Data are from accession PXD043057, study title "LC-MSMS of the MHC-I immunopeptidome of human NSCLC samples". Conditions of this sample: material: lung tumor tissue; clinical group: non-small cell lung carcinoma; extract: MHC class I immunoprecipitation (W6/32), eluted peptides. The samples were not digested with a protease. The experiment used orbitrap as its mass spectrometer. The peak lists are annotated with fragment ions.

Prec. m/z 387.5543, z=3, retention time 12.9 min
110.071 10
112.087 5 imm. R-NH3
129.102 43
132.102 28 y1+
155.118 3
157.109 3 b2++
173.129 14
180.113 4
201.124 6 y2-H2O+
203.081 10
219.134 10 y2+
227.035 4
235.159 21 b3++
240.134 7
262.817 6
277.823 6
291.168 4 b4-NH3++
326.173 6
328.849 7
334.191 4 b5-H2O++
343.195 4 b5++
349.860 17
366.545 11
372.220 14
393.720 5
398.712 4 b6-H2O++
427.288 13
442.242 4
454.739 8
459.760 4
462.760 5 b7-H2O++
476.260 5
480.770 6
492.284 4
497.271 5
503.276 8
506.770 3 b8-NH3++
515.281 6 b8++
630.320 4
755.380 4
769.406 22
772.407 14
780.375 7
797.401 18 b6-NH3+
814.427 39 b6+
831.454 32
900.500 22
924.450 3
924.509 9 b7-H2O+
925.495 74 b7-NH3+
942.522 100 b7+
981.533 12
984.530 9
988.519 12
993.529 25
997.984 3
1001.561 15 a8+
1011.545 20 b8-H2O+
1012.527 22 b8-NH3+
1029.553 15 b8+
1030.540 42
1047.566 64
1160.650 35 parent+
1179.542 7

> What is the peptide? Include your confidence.
RRRESEKSL
Confidence in the match: 99%

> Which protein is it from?
Eukaryotic translation initiation factor 4B (EIF4B, P23588), residues 438 to 446.